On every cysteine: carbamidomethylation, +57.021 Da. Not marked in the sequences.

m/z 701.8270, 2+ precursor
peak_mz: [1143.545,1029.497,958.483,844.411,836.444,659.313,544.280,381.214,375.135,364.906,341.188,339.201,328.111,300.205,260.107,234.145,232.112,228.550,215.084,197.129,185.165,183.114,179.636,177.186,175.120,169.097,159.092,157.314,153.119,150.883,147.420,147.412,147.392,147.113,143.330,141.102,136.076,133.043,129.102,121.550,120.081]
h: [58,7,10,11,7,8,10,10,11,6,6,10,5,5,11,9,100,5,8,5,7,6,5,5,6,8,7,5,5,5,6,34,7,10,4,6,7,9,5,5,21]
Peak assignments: 120.081 -> F immonium; 129.102 -> y1-18; 133.043 -> a1; 136.076 -> Y immonium; 147.113 -> y1; 159.092 -> W immonium; 232.112 -> a2; 234.145 -> y2; 260.107 -> b2; 375.135 -> b3; 381.214 -> y3; 544.280 -> y4; 844.411 -> y6; 1143.545 -> y9
Rank 1: CVDALWNYFSK, very high, 99%
Elemental formula: C65H91N15O18S
Matched intensity: 59%
From protein: Chromatin assembly factor 1 subunit A-like (LOC113503548, A0A7E5WM03)

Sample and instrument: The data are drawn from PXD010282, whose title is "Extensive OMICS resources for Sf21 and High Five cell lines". The study covers Spodoptera frugiperda and Trichoplusia ni. Experimental condition: strain: High Five; material: cells; extract: tryptic peptides, high pH reversed-phase prefractionated; method: MaxQuant Andromeda peak list, HCD FTMS. Digestion protease: trypsin. Processing: isotope clusters collapsed and converted to charge 1; other peaks left as measured.